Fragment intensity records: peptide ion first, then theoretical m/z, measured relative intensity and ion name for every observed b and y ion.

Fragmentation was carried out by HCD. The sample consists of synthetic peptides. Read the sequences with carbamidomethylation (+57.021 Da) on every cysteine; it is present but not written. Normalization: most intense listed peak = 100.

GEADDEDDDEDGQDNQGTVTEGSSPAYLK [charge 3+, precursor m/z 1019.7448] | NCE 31
147.113	21	y1
187.071	30	b2
258.108	6	b3
260.197	18	y2
373.135	14	b4
423.260	13	y3
488.162	10	b5
494.297	5	y4
526.767	6	y10^2
576.301	2	y11^2
591.350	50	y5
617.205	16	b6
678.382	17	y6
719.365	1	y14^2
732.232	6	b7
765.414	23	y7
776.386	4	y15^2
822.436	81	y8
847.259	6	b8
951.478	36	y9
962.286	8	b9
1052.526	100	y10
1091.328	7	b10
1151.594	34	y11
1163.501	1	y22^2
1206.355	5	b11
1252.642	7	y12
1263.377	1	b12
1309.663	21	y13
1391.435	3	b13
1437.722	5	y14
1506.462	5	b14
1620.505	2	b15
1666.792	1	y16
1748.564	3	b16
1906.633	1	b18

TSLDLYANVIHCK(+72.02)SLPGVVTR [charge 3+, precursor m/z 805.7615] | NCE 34
175.119	37	y1
189.087	49	b2
276.167	8	y2
314.692	10	y6^2
375.235	12	y3
417.198	46	b4
474.303	5	y4
530.282	6	b5
531.325	12	y5
628.378	100	y6
741.462	15	y7
828.494	53	y8
1028.610	40	y9

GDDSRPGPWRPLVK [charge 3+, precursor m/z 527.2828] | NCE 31
147.113	100	y1
173.056	38	b2
246.181	20	y2
288.083	5	b3
314.638	3	b6^2
359.265	2	y3
391.675	2	b8^2
448.279	7	y7^2
456.318	14	y4
525.316	11	y9^2
531.216	8	b5
562.765	11	b10^2
603.367	5	y10^2
611.292	3	b11^2
612.419	1	y5
646.883	23	y11^2
667.834	69	b12^2
704.396	98	y12^2
717.368	65	b13^2
761.910	4	y13^2
798.498	2	y6
895.551	2	y7
952.573	2	y8
1049.625	4	y9

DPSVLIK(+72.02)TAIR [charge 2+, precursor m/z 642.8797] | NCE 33
175.119	15	y1
213.087	11	b2
288.203	4	y2
300.119	22	b3
330.706	1	y5^2
359.240	6	y3
387.248	2	y6^2
399.187	8	b4
443.790	2	y7^2
460.288	16	y4
512.271	14	b5
585.366	1	y10^2
625.356	3	b6
660.404	39	y5
773.488	58	y6
825.472	1	b7
886.572	100	y7
985.640	17	y8
1072.672	24	y9